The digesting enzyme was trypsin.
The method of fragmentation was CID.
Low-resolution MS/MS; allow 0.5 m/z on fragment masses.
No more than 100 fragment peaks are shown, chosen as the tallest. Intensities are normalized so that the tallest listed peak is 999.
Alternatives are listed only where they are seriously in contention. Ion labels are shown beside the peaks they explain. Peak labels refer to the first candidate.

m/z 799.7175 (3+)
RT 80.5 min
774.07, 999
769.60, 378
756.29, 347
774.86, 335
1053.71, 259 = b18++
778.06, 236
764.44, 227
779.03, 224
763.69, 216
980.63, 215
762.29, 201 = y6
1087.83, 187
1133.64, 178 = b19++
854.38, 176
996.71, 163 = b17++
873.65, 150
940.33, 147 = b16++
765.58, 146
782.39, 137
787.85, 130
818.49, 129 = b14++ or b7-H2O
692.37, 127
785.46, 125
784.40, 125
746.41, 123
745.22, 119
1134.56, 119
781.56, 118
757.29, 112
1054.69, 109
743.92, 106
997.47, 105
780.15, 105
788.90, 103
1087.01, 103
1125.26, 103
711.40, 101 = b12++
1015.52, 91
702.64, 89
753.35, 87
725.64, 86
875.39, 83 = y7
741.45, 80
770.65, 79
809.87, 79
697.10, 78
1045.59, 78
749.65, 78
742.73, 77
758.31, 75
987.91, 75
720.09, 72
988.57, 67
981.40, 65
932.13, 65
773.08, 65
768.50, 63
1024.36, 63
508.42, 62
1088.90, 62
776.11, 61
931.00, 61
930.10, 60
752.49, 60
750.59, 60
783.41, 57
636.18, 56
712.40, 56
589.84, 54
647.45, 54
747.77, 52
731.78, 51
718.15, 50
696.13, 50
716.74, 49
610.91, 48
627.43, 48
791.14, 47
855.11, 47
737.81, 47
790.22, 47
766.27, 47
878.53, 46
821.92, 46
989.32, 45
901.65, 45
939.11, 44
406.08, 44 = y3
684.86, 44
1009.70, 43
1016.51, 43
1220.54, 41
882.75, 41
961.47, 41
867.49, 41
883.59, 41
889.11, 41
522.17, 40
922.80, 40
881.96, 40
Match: [Carbamidomethyl]-EENVGLHQTLDQTLNELNC[Carbamidomethyl]I (30%); else EENVGLH[Carbamidomethyl]QTLDQTLNELNC[Carbamidomethyl]I (25%); else EENVGLHQTLD[Carbamidomethyl]QTLNELNC[Carbamidomethyl]I (10%)
The site of the modification is ambiguous.
Precursor neutral mass: 2396.131 Da